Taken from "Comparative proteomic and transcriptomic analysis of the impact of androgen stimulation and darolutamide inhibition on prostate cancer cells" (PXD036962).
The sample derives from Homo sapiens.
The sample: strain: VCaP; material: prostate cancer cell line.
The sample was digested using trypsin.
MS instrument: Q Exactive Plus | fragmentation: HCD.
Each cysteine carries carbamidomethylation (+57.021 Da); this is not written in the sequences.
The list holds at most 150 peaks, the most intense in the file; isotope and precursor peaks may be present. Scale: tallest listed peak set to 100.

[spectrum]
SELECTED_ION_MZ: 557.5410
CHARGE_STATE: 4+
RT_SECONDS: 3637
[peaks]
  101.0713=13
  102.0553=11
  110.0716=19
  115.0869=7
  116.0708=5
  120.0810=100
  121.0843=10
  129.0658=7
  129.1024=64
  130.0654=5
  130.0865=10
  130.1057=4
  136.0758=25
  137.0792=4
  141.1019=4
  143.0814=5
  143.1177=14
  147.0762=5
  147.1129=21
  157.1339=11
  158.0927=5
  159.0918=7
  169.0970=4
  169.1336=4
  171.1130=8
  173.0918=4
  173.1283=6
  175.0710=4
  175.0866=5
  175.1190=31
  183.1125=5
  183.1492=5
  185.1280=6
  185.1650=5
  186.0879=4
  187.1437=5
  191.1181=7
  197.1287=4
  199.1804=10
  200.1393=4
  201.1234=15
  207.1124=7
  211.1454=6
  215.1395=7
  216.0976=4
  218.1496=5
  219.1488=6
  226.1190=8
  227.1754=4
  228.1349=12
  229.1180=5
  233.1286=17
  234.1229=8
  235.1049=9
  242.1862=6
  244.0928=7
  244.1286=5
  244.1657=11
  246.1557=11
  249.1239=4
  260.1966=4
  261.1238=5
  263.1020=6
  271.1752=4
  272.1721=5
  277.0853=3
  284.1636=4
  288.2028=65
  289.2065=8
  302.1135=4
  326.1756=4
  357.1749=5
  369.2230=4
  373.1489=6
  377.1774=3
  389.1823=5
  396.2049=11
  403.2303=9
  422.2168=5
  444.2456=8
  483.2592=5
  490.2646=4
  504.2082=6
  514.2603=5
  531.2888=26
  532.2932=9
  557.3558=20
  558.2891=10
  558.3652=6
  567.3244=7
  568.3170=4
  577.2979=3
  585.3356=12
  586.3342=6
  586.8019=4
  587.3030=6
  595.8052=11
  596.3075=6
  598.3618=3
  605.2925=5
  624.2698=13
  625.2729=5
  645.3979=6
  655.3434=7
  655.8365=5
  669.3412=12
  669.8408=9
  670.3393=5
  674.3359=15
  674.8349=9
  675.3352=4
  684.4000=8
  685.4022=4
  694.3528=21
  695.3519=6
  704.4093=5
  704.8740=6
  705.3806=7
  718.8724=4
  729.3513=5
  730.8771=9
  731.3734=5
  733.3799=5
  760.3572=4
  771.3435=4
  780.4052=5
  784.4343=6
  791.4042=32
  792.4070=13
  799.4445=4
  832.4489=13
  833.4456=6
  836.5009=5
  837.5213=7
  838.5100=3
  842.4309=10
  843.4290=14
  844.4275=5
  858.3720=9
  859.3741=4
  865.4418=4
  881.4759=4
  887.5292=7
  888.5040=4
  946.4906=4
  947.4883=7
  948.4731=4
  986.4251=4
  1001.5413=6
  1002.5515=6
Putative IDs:
- KINETFVDKDFVPYQDIR - 0.99
Mods: none
Formula: C102H155N25O31
Theoretical neutral mass: 2226.1321 Da
Mass error: +1.3 ppm
Matched intensity: 39%
Backbone bonds with an ion: 12 of 17
Source protein: Peptidyl-prolyl cis-trans isomerase-like 4 (PPIL4, Q8WUA2)
Residues: 138-155
Identified fragments:
101.0713: imm Q
102.0553: imm E
120.0810: imm F
121.0843: imm F M+1
136.0758: imm Y
137.0792: imm Y M+1
158.0927: y1-17
175.1190: y1
242.1862: b2
271.1752: y2-17
288.2028: y2
289.2065: y2 M+1
357.1749: INE internal
389.1823: PYQ internal
396.2049: y6^2
403.2303: y3
490.2646: FVDK internal
504.2082: PYQD internal
514.2603: y4-17
531.2888: y4
532.2932: y4 M+1
586.8019: b10-18^2
595.8052: b10^2
596.3075: b10^2 M+1
669.3412: b11^2
669.8408: b11^2 M+1
670.3393: b11^2 M+2
694.3528: y5
695.3519: y5 M+1
718.8724: b12^2
733.3799: b6
791.4042: y6
792.4070: y6 M+1
832.4489: b7
833.4456: b7 M+1
947.4883: b8